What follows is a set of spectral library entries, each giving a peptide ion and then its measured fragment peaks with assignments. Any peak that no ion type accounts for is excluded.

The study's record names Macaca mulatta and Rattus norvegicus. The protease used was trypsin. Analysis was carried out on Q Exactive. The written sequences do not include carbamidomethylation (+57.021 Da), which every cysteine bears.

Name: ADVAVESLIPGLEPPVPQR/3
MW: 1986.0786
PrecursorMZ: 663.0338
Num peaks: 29
143.117 30 VA-28 internal
155.081 205 PG internal
169.133 144 PV-28 internal
171.113 104 VA internal
173.128 56 SL-28 internal
175.118 122 y1
183.148 98 IP-28 internal
187.070 32 b2
197.128 39 PV internal
201.122 56 SL internal
211.144 33 IP internal
226.118 38 PQ internal
258.144 36 a3
268.164 163 IPG internal
286.139 156 b3
294.180 37 PPV internal
298.678 35 y5^2
300.154 41 AVE internal
347.204 410 y6^2
357.176 146 b4
397.207 323 PGLE internal
400.229 274 y3
456.241 46 b5
545.300 43 y10^2
596.351 353 y5
693.401 999 y6
767.390 42 b8-18
822.443 99 y7
1089.601 395 y10
ID confidence: near certain

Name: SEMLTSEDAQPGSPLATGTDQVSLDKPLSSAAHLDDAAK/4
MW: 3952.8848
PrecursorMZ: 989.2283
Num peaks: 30
282.179 116 PLA internal
289.186 103 y3
332.108 134 SED internal
348.120 824 b3
403.145 131 SEDA internal
404.208 189 y4
452.248 201 PGSPL internal
461.207 319 b4
519.239 164 y5
523.282 160 PGSPLA internal
544.244 174 b5-18
562.251 340 b5
712.378 323 y14^2
769.379 127 y7
840.422 135 y8
911.449 140 y9
946.388 143 b9-18
954.824 355 y29^3
964.384 121 b9
998.484 132 y10
1085.515 121 y11
1092.456 144 b10
1120.055 471 y22^2
1170.589 192 y23^2
1206.109 384 y24^2
1295.668 999 y13
1302.657 128 y26-17^2
1311.169 443 y26^2
1423.754 286 y14
1431.724 517 y29^2
ID confidence: near certain